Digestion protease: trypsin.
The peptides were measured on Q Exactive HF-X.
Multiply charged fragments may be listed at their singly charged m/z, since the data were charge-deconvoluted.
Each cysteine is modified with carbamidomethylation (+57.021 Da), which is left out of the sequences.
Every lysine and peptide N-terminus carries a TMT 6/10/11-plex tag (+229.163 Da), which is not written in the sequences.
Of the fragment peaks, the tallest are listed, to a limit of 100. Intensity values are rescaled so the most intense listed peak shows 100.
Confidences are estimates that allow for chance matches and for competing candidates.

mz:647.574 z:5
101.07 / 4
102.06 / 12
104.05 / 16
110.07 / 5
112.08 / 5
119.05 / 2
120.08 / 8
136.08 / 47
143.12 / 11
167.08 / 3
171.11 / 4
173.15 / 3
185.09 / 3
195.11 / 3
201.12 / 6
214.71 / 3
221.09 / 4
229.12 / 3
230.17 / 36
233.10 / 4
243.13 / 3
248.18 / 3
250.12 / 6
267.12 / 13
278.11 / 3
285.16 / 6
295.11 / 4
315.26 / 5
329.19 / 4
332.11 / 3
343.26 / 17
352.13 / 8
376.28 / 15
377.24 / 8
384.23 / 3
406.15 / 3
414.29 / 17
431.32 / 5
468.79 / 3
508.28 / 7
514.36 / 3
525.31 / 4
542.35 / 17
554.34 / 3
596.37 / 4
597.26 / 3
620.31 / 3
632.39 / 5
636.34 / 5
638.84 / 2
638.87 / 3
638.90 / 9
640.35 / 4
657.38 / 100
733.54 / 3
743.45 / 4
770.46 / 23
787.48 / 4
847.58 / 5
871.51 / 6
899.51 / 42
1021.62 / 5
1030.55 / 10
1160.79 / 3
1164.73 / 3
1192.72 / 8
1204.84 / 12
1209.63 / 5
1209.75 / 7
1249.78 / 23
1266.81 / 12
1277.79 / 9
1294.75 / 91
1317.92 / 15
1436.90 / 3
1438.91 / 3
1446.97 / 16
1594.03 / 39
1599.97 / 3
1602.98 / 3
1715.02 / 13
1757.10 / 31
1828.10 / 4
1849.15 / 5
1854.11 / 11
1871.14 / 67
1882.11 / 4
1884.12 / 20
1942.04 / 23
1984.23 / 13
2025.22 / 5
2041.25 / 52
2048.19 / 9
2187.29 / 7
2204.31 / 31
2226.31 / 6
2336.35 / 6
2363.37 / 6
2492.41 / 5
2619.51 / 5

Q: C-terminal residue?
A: Lysine (K)

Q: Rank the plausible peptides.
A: IAQDLEMYGINYFEIKNKK - 99%

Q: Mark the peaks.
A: 657.38 = b4 | 1871.14 = y9 | 2041.25 = y11 | 136.08 = Y immonium | 899.51 = b6 | 1594.03 = y7 | 230.17 = cleaved tag | 1757.10 = y8 | 2204.31 = y12 | 770.46 = b5 | 414.29 = b2 | 343.26 = b1 | 542.35 = b3 | 104.05 = M immonium | 1446.97 = y6 | 1317.92 = y5 | 376.28 = y1 | 267.12 = internal MY-CO | 1984.23 = y10 | 1204.84 = y4 | 102.06 = E immonium | 143.12 = internal GI-CO | 1854.11 = y9-NH3 | 1030.55 = b7 | 352.13 = internal MYG | 120.08 = F immonium | 2187.29 = y12-NH3 | 871.51 = a6 | 285.16 = internal GIN | 250.12 = internal NY-CO | 201.12 = internal DL-CO | 847.58 = y3 | 315.26 = a1 | 101.07 = Q immonium | 295.11 = internal MY | 221.09 = internal YG | 171.11 = internal GI | 640.35 = b4-NH3 | 733.54 = y2 | 243.13 = internal LE | 278.11 = internal NY | 229.12 = internal DL | 514.36 = a3

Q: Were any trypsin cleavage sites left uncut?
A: Count: 2. Location: after K16 and K18.

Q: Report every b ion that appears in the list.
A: b1, b2, b3, b4, b5, b6 and b7.